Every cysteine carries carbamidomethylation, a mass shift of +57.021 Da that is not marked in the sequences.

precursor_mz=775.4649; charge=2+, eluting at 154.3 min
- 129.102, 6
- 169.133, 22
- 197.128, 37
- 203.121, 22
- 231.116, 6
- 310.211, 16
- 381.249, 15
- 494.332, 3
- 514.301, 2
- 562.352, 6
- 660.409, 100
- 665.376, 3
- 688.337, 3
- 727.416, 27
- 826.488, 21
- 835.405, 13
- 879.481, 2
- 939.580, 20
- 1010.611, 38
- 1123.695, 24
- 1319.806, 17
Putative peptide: MVPVIALVGRPNVGK (confidence 0.99)
Modified residues: none; Formula: C70H124N20O17S; Matched intensity: 95%; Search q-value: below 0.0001; Organism: Pseudomonas putida; Measured neutral mass: 1548.915 Da
Marked peaks: 129.102 (y1-H2O), 169.133 (int VP-CO), 197.128 (int VP), 203.121 (a2), 231.116 (b2), 310.211 (int PVI), 381.249 (int PVIA), 494.332 (int PVIAL), 514.301 (y5), 562.352 (y11(2+)), 660.409 (y13(2+)), 727.416 (y7), 826.488 (y8), 939.580 (y9), 1010.611 (y10), 1123.695 (y11), 1319.806 (y13)
Further peaks fit a co-eluting peptide: MHAIVLVDPAEDQAFEQGQAR [z=3] - 665.376 (b6), 688.337 (y6), 835.405 (y7), 879.481 (b8)

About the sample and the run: Sample organism: Pseudomonas putida KT2440. Sample conditions: strain: PaW85 (KT2440 isogenic); material: whole cells; genotype: wild type; medium: M9 glucose + casamino acids; time: mid-log phase. The proteins underwent trypsin digestion. Instrument for these spectra: LTQ Orbitrap XL.